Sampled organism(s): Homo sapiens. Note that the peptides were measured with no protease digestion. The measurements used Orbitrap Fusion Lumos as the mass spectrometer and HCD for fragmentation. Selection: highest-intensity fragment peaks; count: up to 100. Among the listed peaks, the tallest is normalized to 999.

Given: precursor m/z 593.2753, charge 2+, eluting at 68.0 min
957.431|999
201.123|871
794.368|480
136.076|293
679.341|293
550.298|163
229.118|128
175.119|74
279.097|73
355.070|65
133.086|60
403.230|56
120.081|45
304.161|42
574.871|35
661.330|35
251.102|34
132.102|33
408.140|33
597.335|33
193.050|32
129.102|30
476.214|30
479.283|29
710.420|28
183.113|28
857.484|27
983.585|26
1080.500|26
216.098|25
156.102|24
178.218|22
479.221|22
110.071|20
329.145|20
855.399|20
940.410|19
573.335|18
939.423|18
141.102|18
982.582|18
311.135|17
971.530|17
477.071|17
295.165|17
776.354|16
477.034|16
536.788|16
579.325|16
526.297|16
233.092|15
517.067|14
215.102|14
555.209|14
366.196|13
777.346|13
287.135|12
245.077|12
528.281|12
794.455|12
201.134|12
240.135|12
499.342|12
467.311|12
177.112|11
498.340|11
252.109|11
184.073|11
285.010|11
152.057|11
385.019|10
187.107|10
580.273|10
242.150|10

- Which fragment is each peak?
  [(175.119, "y1 +R"), (304.161, "y2 +E"), (403.230, "y3 +V"), (550.298, "y4 +F"), (679.341, "y5 +E"), (794.368, "y6 +D"), (957.431, "y7 +Y"), (479.221, "y7++"), (229.118, "b2 +DI"), (287.135, "y2-NH3"), (661.330, "y5-H2O"), (776.354, "y6-H2O"), (777.346, "y6-NH3"), (939.423, "y7-H2O"), (940.410, "y7-NH3"), (201.123, "a2"), (245.077, "DE internal"), (251.102, "YD-CO internal"), (279.097, "YD internal"), (408.140, "YDE internal"), (555.209, "YDEF internal"), (120.081, "Imm-F"), (136.076, "Imm-Y")]

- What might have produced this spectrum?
  1. DIYDEFVER (almost certain, 99%)

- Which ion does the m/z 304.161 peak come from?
  The peak at m/z 304.161 belongs to y2, i.e. the last 2 residues (ER), charge 1+.

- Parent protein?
  Aldehyde dehydrogenase, mitochondrial (ALDH2, P05091), residues 330 to 338.

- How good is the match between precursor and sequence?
  The calculated m/z is 593.2748, so the error is +0.9 ppm.